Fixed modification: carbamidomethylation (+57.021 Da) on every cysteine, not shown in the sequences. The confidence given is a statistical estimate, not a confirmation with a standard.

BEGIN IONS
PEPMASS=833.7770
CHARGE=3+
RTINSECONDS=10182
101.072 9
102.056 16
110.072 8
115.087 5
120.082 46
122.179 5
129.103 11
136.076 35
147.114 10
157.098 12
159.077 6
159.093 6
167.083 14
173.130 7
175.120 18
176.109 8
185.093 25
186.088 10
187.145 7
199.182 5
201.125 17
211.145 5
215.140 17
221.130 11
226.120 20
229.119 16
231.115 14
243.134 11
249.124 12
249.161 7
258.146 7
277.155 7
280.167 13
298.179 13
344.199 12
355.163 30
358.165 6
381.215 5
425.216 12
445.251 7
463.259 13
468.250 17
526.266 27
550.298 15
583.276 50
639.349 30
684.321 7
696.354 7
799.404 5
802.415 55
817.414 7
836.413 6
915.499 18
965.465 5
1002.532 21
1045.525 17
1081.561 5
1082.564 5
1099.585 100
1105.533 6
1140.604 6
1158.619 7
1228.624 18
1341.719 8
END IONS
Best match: FTLTPQEIDILEPSIYLTSYR, confident, 99%
Backbone bonds with an ion: 14 of 20
From protein: Mitochondrial 54S ribosomal protein YmL22 (CAALFM_C403410WA, A0A1D8PLT6)
Protein's organism: Candida albicans
Precursor neutral mass: 2498.309 Da
Order taken from the database: F1-T2, L3-T4, P5-E7, I8-D9, S19-Y20
Fragment ions: 175.120 y(1)+, 425.216 y(3)+, 526.266 y(4)+, 639.349 y(5)+, 802.415 y(6)+, 915.499 y(7)+, 1002.532 y(8)+, 1099.585 y(9)+, 550.298 y(9)++, 1228.624 y(10)+, 1341.719 y(11)+, 249.124 b(2)+, 463.259 b(4)+, 817.414 b(7)+, 1045.525 b(9)+, 1158.619 b(10)+, 1082.564 y(9)-NH3+, 231.115 b(2)-H2O+, 344.199 b(3)-H2O+, 445.251 b(4)-H2O+, 799.404 b(7)-H2O+, 1140.604 b(10)-H2O+, 221.130 a(2)+, 157.098 int(PS-CO), 167.083 int(PS-H2O), 173.130 int(SI-CO), 185.093 int(PS), 187.145 int(TL-CO), 201.125 int(SI), 215.140 int(TL), 226.120 int(PQ), 229.119 int(ID), 243.134 int(EI), 249.161 int(IY-CO), 277.155 int(IY), 280.167 int(PSI-H2O), 298.179 int(PSI), 355.163 int(PQE), 358.165 int(EID), 468.250 int(PQEI), 583.276 int(PQEID), 101.072 imm Q, 102.056 imm E, 120.082 imm F, 136.076 imm Y

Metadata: Species: Candida albicans. The sample: material: isolated mitochondria; extract: FASP trypsin digest. Enzymatic digestion was performed using trypsin. The measurements used LTQ Orbitrap Elite as the mass spectrometer and HCD for fragmentation.